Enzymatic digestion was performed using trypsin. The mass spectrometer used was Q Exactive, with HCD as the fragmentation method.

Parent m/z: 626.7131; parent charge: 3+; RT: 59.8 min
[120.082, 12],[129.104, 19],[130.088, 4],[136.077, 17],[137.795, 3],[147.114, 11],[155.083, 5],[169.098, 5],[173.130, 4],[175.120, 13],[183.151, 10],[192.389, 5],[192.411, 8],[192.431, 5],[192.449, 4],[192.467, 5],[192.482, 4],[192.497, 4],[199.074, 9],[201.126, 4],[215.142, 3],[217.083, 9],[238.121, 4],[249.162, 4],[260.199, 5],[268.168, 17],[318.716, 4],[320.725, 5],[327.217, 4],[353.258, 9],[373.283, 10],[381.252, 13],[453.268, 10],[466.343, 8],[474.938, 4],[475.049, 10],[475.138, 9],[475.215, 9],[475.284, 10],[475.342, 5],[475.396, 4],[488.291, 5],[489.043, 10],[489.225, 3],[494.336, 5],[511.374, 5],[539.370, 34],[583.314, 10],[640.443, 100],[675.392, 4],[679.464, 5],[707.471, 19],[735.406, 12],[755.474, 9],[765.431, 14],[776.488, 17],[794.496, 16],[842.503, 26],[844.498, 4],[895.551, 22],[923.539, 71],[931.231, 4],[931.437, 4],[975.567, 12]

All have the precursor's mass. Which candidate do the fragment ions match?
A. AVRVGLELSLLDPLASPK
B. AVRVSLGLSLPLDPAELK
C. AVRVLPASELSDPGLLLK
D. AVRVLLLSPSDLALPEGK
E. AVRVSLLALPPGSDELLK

C, sequence AVRVLPASELSDPGLLLK. The counts of b and y ions that match are 2 for A, 3 for B, 12 for C, 3 for D and 4 for E.

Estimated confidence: near certain
Fragment ions: 147.114 -> y1; 260.199 -> y2; 373.283 -> y3; 640.443 -> y6; 320.725 -> y6(2+); 755.474 -> y7; 842.503 -> y8; 327.217 -> b3; 539.370 -> b5; 318.716 -> b6(2+); 794.496 -> b8; 923.539 -> b9; 129.104 -> y1-H2O; 130.088 -> y1-NH3; 776.488 -> b8-H2O; 453.268 -> b9-H2O(2+); 511.374 -> a5; 155.083 -> internal PG; 169.098 -> internal PA; 173.130 -> internal LS-CO; 199.074 -> internal SE-H2O; 201.126 -> internal LS; 217.083 -> internal SE; 268.168 -> internal PGL; 381.252 -> internal VLPA; 494.336 -> internal PGLLL